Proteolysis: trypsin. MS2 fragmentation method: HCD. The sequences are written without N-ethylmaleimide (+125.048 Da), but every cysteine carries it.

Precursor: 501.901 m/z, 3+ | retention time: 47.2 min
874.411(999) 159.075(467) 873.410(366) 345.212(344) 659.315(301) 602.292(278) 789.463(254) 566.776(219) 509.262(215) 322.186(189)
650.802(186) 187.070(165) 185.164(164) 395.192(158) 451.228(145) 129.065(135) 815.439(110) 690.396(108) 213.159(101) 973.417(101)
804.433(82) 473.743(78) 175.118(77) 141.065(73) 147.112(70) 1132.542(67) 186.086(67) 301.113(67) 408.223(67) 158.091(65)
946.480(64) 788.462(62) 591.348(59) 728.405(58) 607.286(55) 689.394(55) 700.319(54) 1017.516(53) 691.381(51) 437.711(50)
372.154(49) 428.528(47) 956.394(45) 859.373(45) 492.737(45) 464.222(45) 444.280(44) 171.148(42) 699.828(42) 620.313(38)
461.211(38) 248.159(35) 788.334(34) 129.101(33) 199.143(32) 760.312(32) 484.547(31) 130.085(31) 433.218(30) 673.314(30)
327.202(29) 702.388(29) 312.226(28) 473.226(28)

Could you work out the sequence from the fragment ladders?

Neutral precursor mass: 1502.681 Da, from m/z 501.901 at charge 3+.

In the y series, reading runs from the C-terminus and begins at water plus a proton (19.018):
y1 147.112: +128.094 = K
y2 248.159: +101.047 = T
y3 345.212: +97.053 = P
y4 444.280: +99.068 = V
y5 591.348: +147.068 = F
y6 728.405: +137.057 = H
y7 815.439: +87.034 = S
y8 946.480: +131.041 = M
y9 1017.516: +71.036 = A
y10 1132.542: +115.026 = D
From the end of the y ladder to the whole peptide (MH+): 371.15 = a gap that this step does not resolve

b-ion series, N-terminus onward, starting at 1.007 (a proton):
b 187.070: +186.063 = a gap (could be W, or A + D, or E + G, in either order)
b 301.113: +114.043 = N
b 372.154: +71.041 = A

Partial sequence: (186.063 Da)NADAMSHFVPTK.

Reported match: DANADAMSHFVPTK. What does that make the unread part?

186.063 Da is DA, whose residues add up to 186.064.
Its calculated mass is 1502.682 Da, and the precursor gives 1502.681.

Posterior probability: 99%
Peak assignments: 129.101 (y1-H2O+) | 130.085 (y1-NH3+) | 147.112 (y1+) | 158.091 (internal AN-CO) | 159.075 (a2+) | 186.086 (internal AN) | 187.070 (b2+) | 248.159 (y2+) | 301.113 (b3+) | 327.202 (y3-H2O+) | 345.212 (y3+) | 372.154 (b4+) | 408.223 (y7++) | 444.280 (y4+) | 473.743 (y8++) | 509.262 (y9++) | 566.776 (y10++) | 591.348 (y5+) | 602.292 (y11++) | 650.802 (y12-NH3++) | 659.315 (y12++) | 728.405 (y6+) | 815.439 (y7+) | 946.480 (y8+) | 1017.516 (y9+) | 1132.542 (y10+)